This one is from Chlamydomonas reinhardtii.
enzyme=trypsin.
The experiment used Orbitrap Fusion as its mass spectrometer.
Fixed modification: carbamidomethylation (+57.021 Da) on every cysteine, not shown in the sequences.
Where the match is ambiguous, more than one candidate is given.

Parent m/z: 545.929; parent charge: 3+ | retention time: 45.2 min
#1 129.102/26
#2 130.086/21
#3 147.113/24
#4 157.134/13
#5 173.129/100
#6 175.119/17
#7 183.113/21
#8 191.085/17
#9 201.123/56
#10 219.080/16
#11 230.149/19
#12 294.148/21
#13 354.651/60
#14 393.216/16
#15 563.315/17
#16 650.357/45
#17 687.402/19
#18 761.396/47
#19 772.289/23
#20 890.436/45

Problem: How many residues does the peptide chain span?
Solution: It has 15 residues.

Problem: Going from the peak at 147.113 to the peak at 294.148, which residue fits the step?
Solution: Observed difference: 147.035. Matching residue: methionine (M) with oxidation. Residue mass: 147.035.

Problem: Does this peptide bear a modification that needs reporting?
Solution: Yes. Present: oxidation on M1 and oxidation on M14.

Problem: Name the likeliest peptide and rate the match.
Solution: M(ox)ATEHGEITSAVVM(ox)K (almost certain)

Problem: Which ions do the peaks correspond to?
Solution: 650.357 y6 | 129.102 y1-H2O | 147.113 y1 | 772.289 b7 | 294.148 y2 | 130.086 y1-NH3 | 687.402 y7-CH4SO | 230.149 y2-CH4SO | 191.085 a2 | 393.216 y3 | 219.080 b2

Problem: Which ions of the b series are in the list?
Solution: b2 and b7.

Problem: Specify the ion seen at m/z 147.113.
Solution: m/z 147.113 is due to y1, that is, the last residue (K), charge 1+.

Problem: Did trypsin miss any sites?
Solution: No.

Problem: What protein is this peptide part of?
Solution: Polyadenylate-binding protein (CHLRE_01g039300v5, A0A2K3E7A5), residues 222 to 236 (not unique: other genes encoding it, 1).